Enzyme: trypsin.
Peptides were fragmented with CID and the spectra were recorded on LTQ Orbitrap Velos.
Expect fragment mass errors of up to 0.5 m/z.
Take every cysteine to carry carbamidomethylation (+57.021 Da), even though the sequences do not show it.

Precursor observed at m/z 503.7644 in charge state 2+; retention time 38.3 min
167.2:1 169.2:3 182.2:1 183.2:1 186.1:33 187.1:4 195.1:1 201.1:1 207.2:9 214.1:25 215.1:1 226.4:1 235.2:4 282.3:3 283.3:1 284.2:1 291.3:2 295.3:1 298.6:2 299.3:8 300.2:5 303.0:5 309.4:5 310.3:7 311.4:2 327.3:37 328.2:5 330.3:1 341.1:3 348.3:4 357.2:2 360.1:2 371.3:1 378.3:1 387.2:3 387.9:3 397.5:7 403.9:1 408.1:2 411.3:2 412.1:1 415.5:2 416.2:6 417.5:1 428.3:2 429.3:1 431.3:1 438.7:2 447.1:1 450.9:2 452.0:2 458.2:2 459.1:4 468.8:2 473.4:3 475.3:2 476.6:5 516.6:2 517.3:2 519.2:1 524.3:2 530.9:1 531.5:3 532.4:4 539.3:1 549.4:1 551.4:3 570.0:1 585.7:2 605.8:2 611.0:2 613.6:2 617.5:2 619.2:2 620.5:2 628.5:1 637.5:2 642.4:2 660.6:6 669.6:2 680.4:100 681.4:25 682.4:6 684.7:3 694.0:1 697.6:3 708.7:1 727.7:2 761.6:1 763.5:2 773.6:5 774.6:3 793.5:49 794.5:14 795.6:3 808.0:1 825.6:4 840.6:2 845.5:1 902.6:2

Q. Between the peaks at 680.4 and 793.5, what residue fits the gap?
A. Difference 113.1, in line with leucine or isoleucine (L/I) (residue mass 113.1).

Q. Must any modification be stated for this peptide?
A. No, there is none to report.

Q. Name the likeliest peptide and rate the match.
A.
* NVIPDASKY, 98%

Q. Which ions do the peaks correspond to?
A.
- a_2, 186.1
- b_2, 214.1
- a_3, 299.3
- b_3-H2O, 309.4
- b_3, 327.3
- y_6, 680.4
- y_6 isotope, 681.4
- y_7, 793.5
- y_7 isotope, 794.5
- b_8, 825.6

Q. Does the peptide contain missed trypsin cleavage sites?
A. Yes: after K8 (1 in all).

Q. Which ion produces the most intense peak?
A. mz=680.4; ion=y_6; description=the last 6 residues (PDASKY), charge 1+

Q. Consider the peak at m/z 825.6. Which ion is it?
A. The m/z 825.6 peak is b_8, meaning the first 8 residues (NVIPDASK), charge 1+.

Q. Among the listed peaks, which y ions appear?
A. y6 and y7.